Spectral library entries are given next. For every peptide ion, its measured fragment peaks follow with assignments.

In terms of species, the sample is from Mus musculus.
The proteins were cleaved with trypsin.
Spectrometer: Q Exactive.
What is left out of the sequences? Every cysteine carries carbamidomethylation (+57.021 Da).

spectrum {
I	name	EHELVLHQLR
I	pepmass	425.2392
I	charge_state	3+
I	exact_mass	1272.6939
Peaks
158.09;9 "y1-17"
166.06;7
175.12;40 "y1"
176.08;11
197.13;8
201.12;7
204.08;9
215.14;12 "int EL-28"
221.10;40
243.13;9 "int EL"
249.10;59 "b2-18"
251.15;9 "int LH"
267.11;33 "b2"
277.16;61 "y4^2"
288.20;23 "y2"
293.93;38
294.92;7
311.94;31
333.71;10 "y5^2"
353.90;15
354.89;35
371.91;11
372.90;11
378.14;47 "b3-18"
379.22;13
382.23;25 "y9^3"
396.15;12 "b3"
416.26;100 "y3"
419.24;14 "precursor-18^3"
463.23;10
491.23;37 "b4-18"
504.30;10 "y8^2"
553.32;85 "y4"
574.32;10
666.41;74 "y5"
765.47;12 "y6"
878.56;11 "y7"
}
Conf.: confident